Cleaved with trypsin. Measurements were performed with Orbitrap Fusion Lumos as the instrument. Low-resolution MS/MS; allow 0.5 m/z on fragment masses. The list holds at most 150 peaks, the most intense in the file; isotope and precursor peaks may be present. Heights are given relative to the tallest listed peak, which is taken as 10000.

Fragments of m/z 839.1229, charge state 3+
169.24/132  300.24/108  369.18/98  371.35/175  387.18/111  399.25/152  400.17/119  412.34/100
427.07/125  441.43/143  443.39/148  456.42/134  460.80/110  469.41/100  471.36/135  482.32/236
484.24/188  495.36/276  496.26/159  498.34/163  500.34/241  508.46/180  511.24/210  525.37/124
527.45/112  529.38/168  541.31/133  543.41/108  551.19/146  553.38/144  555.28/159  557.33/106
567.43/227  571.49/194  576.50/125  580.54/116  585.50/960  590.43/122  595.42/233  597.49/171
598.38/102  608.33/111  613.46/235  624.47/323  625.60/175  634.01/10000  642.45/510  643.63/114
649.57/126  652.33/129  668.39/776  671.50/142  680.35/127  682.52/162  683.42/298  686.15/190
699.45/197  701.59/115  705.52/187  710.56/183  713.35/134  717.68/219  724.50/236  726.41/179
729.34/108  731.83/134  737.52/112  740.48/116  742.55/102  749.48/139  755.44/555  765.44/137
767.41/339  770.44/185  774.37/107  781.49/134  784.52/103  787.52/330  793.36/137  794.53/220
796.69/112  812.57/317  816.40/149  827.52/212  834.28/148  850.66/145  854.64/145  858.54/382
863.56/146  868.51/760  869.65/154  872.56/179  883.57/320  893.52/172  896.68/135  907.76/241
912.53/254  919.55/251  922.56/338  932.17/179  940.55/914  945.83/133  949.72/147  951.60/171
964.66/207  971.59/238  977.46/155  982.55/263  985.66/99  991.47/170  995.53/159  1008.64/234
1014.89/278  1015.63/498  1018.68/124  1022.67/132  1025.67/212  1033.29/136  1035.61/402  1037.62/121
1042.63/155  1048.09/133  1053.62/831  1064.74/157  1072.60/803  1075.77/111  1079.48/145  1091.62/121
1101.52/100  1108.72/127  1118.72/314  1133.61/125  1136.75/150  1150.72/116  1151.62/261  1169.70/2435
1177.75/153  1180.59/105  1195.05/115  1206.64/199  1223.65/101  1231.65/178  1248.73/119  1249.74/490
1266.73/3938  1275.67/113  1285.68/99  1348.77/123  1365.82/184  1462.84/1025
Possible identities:
#1 AASLGELIGAGLPVPPGFTVTAGTYR | near certain
Modified residues: none
Formula: C115H183N29O34
Precursor mass error: -0.5 ppm
Matched intensity: 60%
Backbone bonds with an ion: 15 of 25
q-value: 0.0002
Neutral mass: 2514.347 Da
Order not shown by the fragments: A1-L7, A22-R26
Marked peaks: 634.01 y12++, 1266.73 y12, 1169.70 y11, 1462.84 y14, 585.50 y11++, 940.55 b11, 1053.62 b12, 1072.60 y10, 668.39 y6, 868.51 y8, 755.44 b8, 642.45 b7, 1015.63 y9, 1249.74 b14, 1035.61 b12-H2O, 767.41 y7, 922.56 b11-H2O, 624.47 b7-H2O, 883.57 b10, 812.57 b9, 683.42 y13++, 1151.62 y11-H2O, 912.53 a11, 567.43 y5, 794.53 b9-H2O, 1025.67 a12, 511.24 b6-H2O, 625.60 b7-H2O isotope, 869.65 y8 isotope, 643.63 b7 isotope